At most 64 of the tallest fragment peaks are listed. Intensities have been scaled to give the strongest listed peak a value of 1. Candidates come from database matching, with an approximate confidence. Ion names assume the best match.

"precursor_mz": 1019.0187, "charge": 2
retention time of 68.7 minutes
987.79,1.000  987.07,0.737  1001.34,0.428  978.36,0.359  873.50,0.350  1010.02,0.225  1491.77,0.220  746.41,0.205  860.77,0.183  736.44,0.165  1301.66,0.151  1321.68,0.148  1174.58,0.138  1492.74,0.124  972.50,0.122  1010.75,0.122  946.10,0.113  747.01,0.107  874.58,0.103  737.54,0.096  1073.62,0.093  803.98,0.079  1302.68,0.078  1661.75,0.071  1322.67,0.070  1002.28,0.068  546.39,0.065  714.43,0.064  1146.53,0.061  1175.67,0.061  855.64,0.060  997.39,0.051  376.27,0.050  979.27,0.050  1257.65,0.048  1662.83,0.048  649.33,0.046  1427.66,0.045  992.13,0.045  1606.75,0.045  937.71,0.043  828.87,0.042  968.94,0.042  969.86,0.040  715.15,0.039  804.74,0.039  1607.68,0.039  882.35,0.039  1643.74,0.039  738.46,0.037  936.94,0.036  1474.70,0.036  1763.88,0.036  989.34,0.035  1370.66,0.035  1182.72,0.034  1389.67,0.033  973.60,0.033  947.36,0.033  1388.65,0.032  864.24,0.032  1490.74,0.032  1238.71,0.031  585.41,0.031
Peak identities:
y3 376.27
b5 546.39
b6-18 585.41
y6 649.33
y7 736.44
y7 isotope 737.54
y14^2 746.41
y15^2 803.98
y16^2 860.77
y8 873.50
y8 isotope 874.58
y9 972.50
y9 isotope 973.60
precursor-18^2 1010.02
y10 1073.62
b11-18 1146.53
y11 1174.58
y11 isotope 1175.67
b12 1301.66
b12 isotope 1302.68
y12 1321.68
y12 isotope 1322.67
b13-18 1370.66
b13 1388.65
b13 isotope 1389.67
y14-17 1474.70
y14 1491.77
y14 isotope 1492.74
y15 1606.75
y15 isotope 1607.68
b16-18 1643.74
b16 1661.75
b16 isotope 1662.83
Matches: {"FGILDGLM[+15.9949]TTVHSTTATQK": "99%"}
Chemical formula: C88H145N23O30S
Calculated monoisotopic mass: 2036.0248 Da
Mass error: -1.0 ppm
Cleavages seen: 11 of 18
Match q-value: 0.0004
Protein match: Glyceraldehyde-3-phosphate dehydrogenase (gapA, A0A0N7IAN3)
Residues the ladder does not order: F1-I3, G6-L7, T14-A16, T17-K19

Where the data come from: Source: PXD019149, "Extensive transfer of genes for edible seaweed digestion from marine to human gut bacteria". The sample was obtained from Bacteroides thetaiotaomicron. Cells harvested in mid-exponential phase; soluble proteome by sonication, then SDS-PAGE with 10 gel slices and trypsin digestion; nano-UPLC C18 reversed-phase on LTQ-Orbitrap. The sample: strain: 3731. Digest: trypsin. Peptides were fragmented with CID and the spectra were recorded on LTQ Orbitrap Classic. Expect fragment mass errors of up to 0.5 m/z.